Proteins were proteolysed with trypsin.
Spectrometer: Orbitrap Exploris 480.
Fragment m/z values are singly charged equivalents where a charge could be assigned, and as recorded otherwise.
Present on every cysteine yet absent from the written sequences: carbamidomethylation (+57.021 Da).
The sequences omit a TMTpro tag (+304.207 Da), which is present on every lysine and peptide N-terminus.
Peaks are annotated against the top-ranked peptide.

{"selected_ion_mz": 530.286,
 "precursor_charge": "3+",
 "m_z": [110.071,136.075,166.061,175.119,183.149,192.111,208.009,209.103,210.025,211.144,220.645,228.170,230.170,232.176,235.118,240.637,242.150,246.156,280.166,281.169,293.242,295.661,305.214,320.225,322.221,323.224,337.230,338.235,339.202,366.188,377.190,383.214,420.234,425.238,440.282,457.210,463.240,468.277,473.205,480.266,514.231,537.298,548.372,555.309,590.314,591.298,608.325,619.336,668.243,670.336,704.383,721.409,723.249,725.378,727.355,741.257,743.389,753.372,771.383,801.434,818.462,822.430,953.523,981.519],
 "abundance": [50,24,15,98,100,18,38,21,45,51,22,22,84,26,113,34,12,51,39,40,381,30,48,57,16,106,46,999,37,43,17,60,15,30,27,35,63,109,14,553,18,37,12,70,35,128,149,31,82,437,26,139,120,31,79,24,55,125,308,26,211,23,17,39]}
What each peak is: 175.119 is y1 +R, 246.156 is y2 +A, 383.214 is y3 +H, 192.111 is y3^2, 480.266 is y4 +P, 240.637 is y4^2, 608.325 is y5 +Q, 721.409 is y6 +L, 818.462 is y7 +P, 468.277 is b1 +Y, 555.309 is b2 +S, 670.336 is b3 +D, 771.383 is b4 +T, 981.519 is b6 +PL, 366.188 is y3-NH3, 463.240 is y4-NH3, 591.298 is y5-NH3, 704.383 is y6-NH3, 801.434 is y7-NH3, 537.298 is b2-H2O, 753.372 is b4-H2O, 440.282 is a1, 743.389 is a4, 953.523 is a6, 183.149 is internal PL-CO, 209.103 is internal HA, 211.144 is internal PL, 235.118 is internal PH, 242.150 is internal LQ, 339.202 is internal PLQ, 110.071 is Imm-H, 136.075 is Imm-Y, 305.214 is cleaved tag
Call: YSDTPLQPHAR
Est. probability: 0.99
Mods: only the fixed ones; Intensity explained: 56%; Backbone bonds with an ion: 10 of 10; Measured neutral mass: 1587.836 Da; Residues whose order the peaks leave open: none